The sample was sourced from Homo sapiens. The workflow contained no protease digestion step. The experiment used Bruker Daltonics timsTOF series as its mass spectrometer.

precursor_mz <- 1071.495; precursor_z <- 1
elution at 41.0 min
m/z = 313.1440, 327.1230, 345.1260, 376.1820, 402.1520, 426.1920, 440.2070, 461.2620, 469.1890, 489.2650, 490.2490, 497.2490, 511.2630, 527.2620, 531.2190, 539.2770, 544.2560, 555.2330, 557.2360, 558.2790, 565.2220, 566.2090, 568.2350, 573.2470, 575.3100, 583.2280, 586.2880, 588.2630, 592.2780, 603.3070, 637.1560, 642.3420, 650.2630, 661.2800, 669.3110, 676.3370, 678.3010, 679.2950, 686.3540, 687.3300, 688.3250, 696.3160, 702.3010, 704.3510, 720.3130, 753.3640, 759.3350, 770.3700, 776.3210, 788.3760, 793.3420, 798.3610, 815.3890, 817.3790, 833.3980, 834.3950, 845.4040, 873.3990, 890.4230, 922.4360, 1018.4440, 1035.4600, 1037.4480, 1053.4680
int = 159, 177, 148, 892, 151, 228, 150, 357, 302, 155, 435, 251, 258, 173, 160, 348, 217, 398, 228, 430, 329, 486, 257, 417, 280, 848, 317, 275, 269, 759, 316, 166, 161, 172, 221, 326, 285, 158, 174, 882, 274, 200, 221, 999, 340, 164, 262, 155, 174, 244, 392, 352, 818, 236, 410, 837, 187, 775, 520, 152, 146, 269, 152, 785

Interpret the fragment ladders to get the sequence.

The neutral mass calculated from the precursor m/z 1071.495 and charge 1+ is 1070.488 Da.

y series read C-terminus first; origin at water plus a proton (19.018):
y(n) 469.1890: +450.1712 = unidentified residues
y(n) 583.2280: +114.0390 = N
y(n) 696.3160: +113.0880 = L/I
The gap from the last y ion to the whole peptide (MH+) is 375.18, which corresponds to unidentified residues

b ladder, starting at 1.007 for a proton, read from the N-terminus:
b(n) 376.1820: +375.1747 = unidentified residues
b(n) 489.2650: +113.0830 = L/I
b(n) 603.3070: +114.0420 = N
b(n) 704.3510: +101.0440 = T
b(n) 833.3980: +129.0470 = E
b(n) 890.4230: +57.0250 = G
Last b ion to whole peptide (MH+, less water): 163.06 = Y

Combined: {375.1747}LNTEGY. These steps give only the mass of each gap. Any L could be I.

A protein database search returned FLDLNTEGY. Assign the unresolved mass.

375.1747 Da is FLD, whose residues add up to 375.179.
Its calculated mass is 1070.492 Da, and the precursor gives 1070.488.

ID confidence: high, 99%
Assigned peaks:
b3 376.18
NTEG internal 402.15
y4 469.19
b4 489.27
y5-H2O 565.22
y5-NH3 566.21
a5 575.31
y5 583.23
b5-NH3 586.29
b5 603.31
y6-H2O 678.30
y6-NH3 679.30
b6-H2O 686.35
b6-NH3 687.33
b6-NH3 iso1 688.33
y6 696.32
b6 704.35
y7-H2O 793.34
b7-H2O 815.39
b7 833.40
b8-NH3 873.40
b8 890.42
precursor-H2O 1053.47